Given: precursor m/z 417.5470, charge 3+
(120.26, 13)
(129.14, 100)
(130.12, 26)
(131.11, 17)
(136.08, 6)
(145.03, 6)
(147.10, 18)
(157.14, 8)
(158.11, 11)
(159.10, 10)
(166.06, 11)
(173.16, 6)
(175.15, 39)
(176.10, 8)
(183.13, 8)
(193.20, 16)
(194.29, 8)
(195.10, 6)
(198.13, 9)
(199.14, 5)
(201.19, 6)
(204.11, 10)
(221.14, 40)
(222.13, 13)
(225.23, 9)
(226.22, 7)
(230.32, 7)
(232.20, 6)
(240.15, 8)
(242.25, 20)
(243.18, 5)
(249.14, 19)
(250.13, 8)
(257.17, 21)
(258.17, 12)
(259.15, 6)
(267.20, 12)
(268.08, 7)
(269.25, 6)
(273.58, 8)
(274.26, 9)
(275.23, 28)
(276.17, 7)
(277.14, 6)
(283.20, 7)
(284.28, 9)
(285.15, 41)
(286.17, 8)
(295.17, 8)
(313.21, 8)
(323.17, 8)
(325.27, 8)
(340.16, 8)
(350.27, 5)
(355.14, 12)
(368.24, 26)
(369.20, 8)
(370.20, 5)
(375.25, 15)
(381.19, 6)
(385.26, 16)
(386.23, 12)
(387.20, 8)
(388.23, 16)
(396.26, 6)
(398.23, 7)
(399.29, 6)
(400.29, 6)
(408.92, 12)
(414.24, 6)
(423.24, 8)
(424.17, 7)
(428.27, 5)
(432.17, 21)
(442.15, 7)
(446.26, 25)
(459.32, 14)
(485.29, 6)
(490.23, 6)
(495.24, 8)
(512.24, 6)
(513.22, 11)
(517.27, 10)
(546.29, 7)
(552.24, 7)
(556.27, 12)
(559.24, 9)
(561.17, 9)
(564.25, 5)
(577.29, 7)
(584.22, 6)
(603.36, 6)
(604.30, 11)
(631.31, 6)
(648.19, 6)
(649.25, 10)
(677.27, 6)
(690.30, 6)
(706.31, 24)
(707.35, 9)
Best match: M[+15.9949]HFESGSALKK
Probability correct: 0.99
Formula: C54H87N15O17S | Calculated mass: 1249.6125 Da | Error: +5.3 ppm | Backbone bonds with an ion: 8 of 10 | Organism: Rattus norvegicus | Measured neutral mass: 1249.619 Da | Stretches of unproven order: M1-H2, F3-E4
Explained peaks: {"129.14": "y1-H2O", "147.10": "y1", "257.17": "y2-H2O or a2", "275.23": "y2", "285.15": "b2", "388.23": "y3", "432.17": "b3 or b8++", "459.32": "y4", "546.29": "y5", "561.17": "b4", "603.36": "y6", "648.19": "b5"}

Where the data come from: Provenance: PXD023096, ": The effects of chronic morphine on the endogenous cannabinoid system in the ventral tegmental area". The sample derives from Rattus norvegicus. Experimental condition: strain: Sprague Dawley; material: ventral tegmental area tissue; extract: RIPA lysate, SDS-PAGE in-gel trypsin digest. Instrument = Orbitrap Fusion Lumos. Expect fragment mass errors of up to 0.5 m/z.